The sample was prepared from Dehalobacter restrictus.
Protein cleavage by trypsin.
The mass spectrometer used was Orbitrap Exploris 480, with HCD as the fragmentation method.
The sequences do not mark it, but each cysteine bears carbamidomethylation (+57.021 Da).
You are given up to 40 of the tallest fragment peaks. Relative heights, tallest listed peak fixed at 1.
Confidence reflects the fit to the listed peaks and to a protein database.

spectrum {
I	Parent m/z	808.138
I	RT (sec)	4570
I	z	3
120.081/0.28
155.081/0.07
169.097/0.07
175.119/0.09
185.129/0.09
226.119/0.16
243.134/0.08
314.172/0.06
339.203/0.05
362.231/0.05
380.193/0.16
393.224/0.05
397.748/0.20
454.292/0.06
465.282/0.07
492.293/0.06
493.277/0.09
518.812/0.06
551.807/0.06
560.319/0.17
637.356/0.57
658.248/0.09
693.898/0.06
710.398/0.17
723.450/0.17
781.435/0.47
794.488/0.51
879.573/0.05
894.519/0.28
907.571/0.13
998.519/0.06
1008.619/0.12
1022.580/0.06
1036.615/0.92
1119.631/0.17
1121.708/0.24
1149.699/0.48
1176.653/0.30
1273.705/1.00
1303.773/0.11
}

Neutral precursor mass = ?
2421.392 Da; that is (m/z − 1.00728) times 3.

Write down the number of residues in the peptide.
23 residues in total.

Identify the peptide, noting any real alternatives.
VRVPTGIAIELPGPQIAAFVFAR - near certain, 99%

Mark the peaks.
1273.705 [y12], 1036.615 [b10], 637.356 [y12++], 794.488 [b8], 1149.699 [b11], 781.435 [y7], 1176.653 [y11], 120.081 [b2-NH3++], 894.519 [y8], 1121.708 [a11], 397.748 [b8++], 723.450 [b7], 560.319 [y10++], 710.398 [y6], 1119.631 [y10], 380.193 [internal PGPQ], 226.119 [internal PQ], 907.571 [b9], 1008.619 [a10], 1303.773 [b13], 185.129 [internal IA], 175.119 [y1], 493.277 [internal PGPQI], 243.134 [internal IE], 155.081 [internal PG], 1022.580 [y9], 454.292 [b9++], 492.293 [y4], 693.898 [y13++], 551.807 [y10-NH3++], 518.812 [b10++], 314.172 [internal AIE], 362.231 [b7++], 879.573 [a9], 393.224 [y3], 339.203 [internal PQI]

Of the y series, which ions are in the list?
y1, y3, y4, y6, y7, y8, y9, y10, y11, y12 and y13.

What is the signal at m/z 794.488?
m/z 794.488 is labelled b8, which refers to the first 8 residues (VRVPTGIA), charge 1+.